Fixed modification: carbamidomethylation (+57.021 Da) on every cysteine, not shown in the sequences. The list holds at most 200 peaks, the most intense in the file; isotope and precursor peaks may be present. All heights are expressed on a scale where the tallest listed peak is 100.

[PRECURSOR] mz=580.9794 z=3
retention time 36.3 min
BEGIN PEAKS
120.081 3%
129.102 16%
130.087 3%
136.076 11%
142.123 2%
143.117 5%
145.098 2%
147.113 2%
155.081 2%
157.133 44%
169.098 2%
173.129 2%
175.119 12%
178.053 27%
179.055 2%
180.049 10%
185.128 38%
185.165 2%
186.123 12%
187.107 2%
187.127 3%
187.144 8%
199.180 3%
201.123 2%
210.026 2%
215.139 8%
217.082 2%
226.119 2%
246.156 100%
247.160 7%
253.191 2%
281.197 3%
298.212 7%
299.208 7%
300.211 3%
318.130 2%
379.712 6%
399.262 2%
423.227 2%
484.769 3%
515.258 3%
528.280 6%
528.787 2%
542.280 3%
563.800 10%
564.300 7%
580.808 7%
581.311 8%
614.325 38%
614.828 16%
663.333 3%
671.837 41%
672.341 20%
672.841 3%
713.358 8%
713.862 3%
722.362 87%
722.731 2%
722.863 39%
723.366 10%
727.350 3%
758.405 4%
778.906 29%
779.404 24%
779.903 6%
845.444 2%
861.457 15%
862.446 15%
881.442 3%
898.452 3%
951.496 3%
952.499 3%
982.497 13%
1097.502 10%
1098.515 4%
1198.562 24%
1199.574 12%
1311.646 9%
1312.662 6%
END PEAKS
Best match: ALITDTASPSLRPGDAR 99%
Modified residues: none
Elemental formula: C73H125N23O26
Calculated monoisotopic mass: 1739.9166 Da
Mass error: -0.1 ppm
Bond coverage: 10 of 16
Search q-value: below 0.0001
From protein: Gamma-glutamyltransferase (RAM_00535, A0A9R0NQ80)
Location: 484-500
Protein's organism: Amycolatopsis mediterranei
Precursor neutral mass: 1739.916 Da
Order not fixed by the main ion series: A1-L2, P9-R12, P13-D15
Fragment matches: 175.119 y1, 246.156 y2, 515.258 y5, 484.769 y9^2, 528.280 y10^2, 563.800 y11^2, 614.325 y12^2, 671.837 y13^2, 722.362 y14^2, 778.906 y15^2, 185.128 b2, 298.212 b3, 399.262 b4, 951.496 y9-17, 663.333 y13-17^2, 713.358 y14-18^2, 157.133 a2, 155.081 int(PG), 173.129 int(SL-28), 187.144 int(IT-28), 201.123 int(SL), 215.139 int(IT), 217.082 int(TD), 318.130 int(TDT), 247.160 y2 isotope, 528.787 y10^2 isotope, 564.300 y11^2 isotope, 614.828 y12^2 isotope, 672.341 y13^2 isotope, 672.841 y13^2 2nd isotope, 713.862 y14-18^2 isotope, 722.863 y14^2 isotope, 723.366 y14^2 2nd isotope, 779.404 y15^2 isotope, 779.903 y15^2 2nd isotope, 952.499 y9-17 isotope

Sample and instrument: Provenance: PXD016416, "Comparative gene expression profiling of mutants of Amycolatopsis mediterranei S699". The sample derives from Amycolatopsis mediterranei S699. The sample: material: cells. The proteins had been digested by trypsin. Run on Q Exactive.